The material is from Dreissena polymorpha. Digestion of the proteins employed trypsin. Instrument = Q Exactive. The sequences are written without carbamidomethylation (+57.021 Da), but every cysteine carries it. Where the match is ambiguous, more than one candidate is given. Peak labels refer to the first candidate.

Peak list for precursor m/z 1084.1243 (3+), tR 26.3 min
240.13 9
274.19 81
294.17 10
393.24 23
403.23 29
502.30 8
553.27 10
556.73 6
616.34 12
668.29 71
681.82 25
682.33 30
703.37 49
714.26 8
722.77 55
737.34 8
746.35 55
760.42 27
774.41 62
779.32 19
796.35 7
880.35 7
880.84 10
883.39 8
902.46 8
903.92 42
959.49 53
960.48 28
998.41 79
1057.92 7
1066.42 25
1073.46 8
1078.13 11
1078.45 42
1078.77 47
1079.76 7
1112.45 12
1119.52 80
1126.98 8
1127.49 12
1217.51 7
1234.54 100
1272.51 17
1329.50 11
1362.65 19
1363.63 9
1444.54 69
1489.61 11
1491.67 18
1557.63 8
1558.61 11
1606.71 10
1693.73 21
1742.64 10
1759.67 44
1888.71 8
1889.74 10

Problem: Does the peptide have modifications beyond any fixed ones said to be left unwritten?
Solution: Modifications to report: none.

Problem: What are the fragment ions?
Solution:
y2 +VR: 274.19
y3 +E: 403.23
y4 +V: 502.30
y5 +N: 616.34
y6 +S: 703.37
y7 +A: 774.41
y8 +Q: 902.46
y9 +G: 959.49
y10 +C: 1119.52
y11 +D: 1234.54
y12 +K: 1362.65
y12++: 681.82
y13 +E: 1491.67
y13++: 746.35
y14 +D: 1606.71
y15 +S: 1693.73
y16++ +L: 903.92
y20++: 1126.98
b2 +RH: 294.17
b3 +V: 393.24
b4 +C: 553.27
b5 +D: 668.29
b6 +Q: 796.35
b7 +S: 883.39
b8 +D: 998.41
b9 +N: 1112.45
b9++: 556.73
b10 +C: 1272.51
b11 +G: 1329.50
b12 +D: 1444.54
b12++: 722.77
b13 +L: 1557.63
b13++: 779.32
b15 +SD: 1759.67
b15++: 880.35
b16 +E: 1888.71
b18++ +KD: 1066.42
y11-NH3: 1217.51
y13-H2O++: 737.34
b12-NH3++: 714.26
b15-NH3: 1742.64
b18-NH3++: 1057.92
precursor-H2O+++: 1078.13
precursor-NH3+++: 1078.45
y12++ isotope: 682.33
y20++ isotope: 1127.49

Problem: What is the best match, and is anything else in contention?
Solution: RHVCDQSDNCGDLSDEKDCGQASNVEVR 99%